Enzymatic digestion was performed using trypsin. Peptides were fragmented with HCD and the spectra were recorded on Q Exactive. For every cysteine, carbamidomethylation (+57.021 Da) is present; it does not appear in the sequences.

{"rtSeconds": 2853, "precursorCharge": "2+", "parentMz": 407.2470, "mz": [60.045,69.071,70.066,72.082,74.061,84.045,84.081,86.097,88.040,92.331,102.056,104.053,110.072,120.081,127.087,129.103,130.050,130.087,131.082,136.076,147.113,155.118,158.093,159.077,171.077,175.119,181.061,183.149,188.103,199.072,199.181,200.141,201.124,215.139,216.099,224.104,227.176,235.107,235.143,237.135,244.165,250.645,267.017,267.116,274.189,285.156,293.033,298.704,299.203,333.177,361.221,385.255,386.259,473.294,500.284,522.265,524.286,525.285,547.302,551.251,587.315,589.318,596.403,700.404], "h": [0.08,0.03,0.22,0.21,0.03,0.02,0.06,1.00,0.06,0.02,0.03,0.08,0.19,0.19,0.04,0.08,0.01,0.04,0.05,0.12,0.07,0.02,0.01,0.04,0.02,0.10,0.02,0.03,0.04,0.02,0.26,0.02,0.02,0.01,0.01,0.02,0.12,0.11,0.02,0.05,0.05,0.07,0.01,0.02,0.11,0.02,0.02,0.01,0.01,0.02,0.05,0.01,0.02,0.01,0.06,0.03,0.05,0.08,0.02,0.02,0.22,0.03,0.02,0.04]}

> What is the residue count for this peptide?
The peptide is 7 residues long.

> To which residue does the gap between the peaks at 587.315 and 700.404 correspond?
Gap of 113.089 observed, consistent with residue mass 113.084 for leucine or isoleucine (L/I).

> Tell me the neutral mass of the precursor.
Evaluating 2 × (m/z − 1.00728) gives 812.479 Da.

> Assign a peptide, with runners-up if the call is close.
ILSPEVR
Conf.: 98%
Lower-ranked matches: none in contention

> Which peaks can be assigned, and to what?
imm(L/I) at 86.097; a2 at 199.181; imm(P) at 70.066; y5 at 587.315; imm(V) at 72.082; b2 at 227.176; y2 at 274.189; y1 at 175.119; imm(S) at 60.045; y4(2+) at 250.645; y4 at 500.284; y6 at 700.404; imm(E) at 102.056; imm(E-H2O) at 84.045; internal LS at 201.124; y5-H2O(2+) at 285.156; y1-NH3 at 158.093